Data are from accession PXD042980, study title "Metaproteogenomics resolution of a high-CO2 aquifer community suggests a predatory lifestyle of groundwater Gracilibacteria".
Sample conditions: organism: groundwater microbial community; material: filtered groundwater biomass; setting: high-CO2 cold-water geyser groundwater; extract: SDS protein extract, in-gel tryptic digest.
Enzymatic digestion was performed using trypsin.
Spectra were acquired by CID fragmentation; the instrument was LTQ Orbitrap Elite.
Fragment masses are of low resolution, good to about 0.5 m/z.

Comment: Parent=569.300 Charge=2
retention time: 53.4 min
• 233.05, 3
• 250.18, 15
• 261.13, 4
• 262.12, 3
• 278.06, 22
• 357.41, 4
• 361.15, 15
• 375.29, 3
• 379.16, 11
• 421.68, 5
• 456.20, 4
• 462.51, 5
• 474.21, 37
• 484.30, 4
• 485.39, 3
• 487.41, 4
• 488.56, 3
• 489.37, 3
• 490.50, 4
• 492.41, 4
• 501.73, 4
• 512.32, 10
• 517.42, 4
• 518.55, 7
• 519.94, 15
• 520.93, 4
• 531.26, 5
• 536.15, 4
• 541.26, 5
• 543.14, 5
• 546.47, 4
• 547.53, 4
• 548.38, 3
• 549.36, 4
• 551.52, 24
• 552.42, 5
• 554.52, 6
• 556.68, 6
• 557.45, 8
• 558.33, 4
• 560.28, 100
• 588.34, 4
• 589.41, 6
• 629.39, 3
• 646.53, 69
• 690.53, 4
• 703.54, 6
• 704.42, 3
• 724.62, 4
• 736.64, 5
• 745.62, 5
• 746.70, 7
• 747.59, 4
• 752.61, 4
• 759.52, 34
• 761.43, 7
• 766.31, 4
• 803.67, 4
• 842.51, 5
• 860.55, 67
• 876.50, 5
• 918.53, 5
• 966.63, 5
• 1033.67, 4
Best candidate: NYTIGDVLSR
Posterior probability: 50%
Not ruled out: NYTIGDVISR (50%)
Explained peaks (best match):
y3: 375.29
y5: 589.41
y6: 646.53
y7: 759.52
y8: 860.55
y9^2: 512.32
b2: 278.06
b3: 379.16
b4: 492.41
b5: 549.36
b8: 876.50
y6-17: 629.39
y8-18: 842.51
b2-17: 261.13
b3-18: 361.15
b5-18: 531.26
a2: 250.18
y4 or b4-18: 474.21
prec-18^2: 560.28